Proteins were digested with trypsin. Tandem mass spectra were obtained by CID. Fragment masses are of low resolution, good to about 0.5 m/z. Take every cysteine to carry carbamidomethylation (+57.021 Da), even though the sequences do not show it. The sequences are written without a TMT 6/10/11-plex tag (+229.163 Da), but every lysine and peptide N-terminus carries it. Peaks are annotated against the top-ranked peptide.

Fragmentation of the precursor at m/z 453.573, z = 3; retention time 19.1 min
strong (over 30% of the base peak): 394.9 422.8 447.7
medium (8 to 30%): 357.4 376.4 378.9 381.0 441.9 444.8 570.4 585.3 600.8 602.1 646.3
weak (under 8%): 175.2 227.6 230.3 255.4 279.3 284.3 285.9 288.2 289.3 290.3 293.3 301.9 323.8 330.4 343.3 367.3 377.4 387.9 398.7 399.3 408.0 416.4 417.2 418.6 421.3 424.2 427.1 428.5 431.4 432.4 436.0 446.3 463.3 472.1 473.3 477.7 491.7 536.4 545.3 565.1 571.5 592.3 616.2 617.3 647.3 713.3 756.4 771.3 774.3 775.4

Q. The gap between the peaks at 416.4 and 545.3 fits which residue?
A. gap=128.9; residue=glutamate (E); residue mass=129.0

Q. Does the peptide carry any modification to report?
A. No modification to report.

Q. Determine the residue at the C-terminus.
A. Residue: arginine (R).

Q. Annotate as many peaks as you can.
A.
288.2 → y2
416.4 → y3
545.3 → y4
646.3 → y5
323.8 → y5²⁺
367.3 → b1
585.3 → b3
357.4 → b4²⁺
378.9 → y6-H2O²⁺
447.7 → p-H2O³⁺
417.2 → y3+i
647.3 → y5+i

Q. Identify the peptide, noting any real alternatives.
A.
  HSMQTEQIR - near certain, 99%

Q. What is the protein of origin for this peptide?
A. Ankyrin repeat domain 34A (Ankrd34a, B2RW11), residues 471 to 479.